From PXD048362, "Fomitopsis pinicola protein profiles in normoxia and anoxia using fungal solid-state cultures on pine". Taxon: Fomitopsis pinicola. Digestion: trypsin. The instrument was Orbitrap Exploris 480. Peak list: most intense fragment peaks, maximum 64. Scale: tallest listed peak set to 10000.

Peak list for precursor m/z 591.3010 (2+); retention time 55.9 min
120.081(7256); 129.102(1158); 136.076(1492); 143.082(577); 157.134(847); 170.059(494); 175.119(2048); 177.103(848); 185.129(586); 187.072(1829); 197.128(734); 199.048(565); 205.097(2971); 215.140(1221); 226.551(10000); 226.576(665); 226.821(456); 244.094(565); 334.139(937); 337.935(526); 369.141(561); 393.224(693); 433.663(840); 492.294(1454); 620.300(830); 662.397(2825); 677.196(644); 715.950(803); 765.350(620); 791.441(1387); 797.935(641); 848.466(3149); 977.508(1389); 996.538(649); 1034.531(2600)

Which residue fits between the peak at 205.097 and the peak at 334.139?
gap=129.042; residue=glutamate (E); residue mass=129.043

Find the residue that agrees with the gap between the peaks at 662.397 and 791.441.
gap=129.044; residue=glutamate (E); residue mass=129.043

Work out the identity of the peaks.
175.119	y1 +R
393.224	y3 +FA
492.294	y4 +V
662.397	y6 +AV
791.441	y7 +E
848.466	y8 +G
977.508	y9 +E
1034.531	y10 +G
205.097	b2 +FG
334.139	b3 +E
177.103	a2
187.072	int(GE)
244.094	int(GEG)
120.081	immonium F

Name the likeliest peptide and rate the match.
FGEGEAVVFAR, confident, 99%

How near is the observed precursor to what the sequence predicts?
Calculated m/z 591.3011 implies an error of -0.2 ppm.